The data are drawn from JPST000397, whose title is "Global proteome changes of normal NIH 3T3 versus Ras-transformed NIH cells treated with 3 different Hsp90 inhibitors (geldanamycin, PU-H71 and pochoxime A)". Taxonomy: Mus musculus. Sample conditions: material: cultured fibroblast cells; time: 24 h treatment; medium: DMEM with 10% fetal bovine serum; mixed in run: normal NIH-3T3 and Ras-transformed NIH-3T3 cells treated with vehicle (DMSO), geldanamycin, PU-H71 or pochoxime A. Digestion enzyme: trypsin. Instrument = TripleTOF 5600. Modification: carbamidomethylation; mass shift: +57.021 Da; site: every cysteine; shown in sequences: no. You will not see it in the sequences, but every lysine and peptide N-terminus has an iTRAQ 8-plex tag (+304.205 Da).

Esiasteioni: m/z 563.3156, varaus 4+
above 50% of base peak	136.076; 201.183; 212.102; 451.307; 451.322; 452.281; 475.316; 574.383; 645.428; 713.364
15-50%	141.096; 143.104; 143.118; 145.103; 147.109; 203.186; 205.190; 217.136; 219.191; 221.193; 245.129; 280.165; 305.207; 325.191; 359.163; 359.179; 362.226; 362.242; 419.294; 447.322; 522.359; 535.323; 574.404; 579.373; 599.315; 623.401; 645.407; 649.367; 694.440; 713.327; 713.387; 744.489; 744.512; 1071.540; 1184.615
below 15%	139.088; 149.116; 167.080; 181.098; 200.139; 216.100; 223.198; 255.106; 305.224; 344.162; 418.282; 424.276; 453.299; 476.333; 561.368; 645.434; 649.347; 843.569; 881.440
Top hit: FM[Oxidation]NPFNLPNLYQK
How sure: 90%
Molecular formula: C91[13C]14H160N24[15N]2O26S; Mass error: +9.1 ppm; Explained intensity: 27%; Backbone bonds with an ion: 7 of 12; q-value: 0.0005; From protein: Stress-induced-phosphoprotein 1 (Stip1, Q60864); Position in protein: 124-136; Species: Mus musculus; Precursor neutral mass: 2249.233 Da; Stretches of unproven order: P4-N6, P8-Y11
What each peak is:
136.076,Imm-Y
452.281,b1
451.322,y1
713.364,b3
325.191,int NLP
599.315,b2
579.373,y2
649.367,b3-64
1071.540,b6
1184.615,b7
535.323,b2-64
561.368,y2-18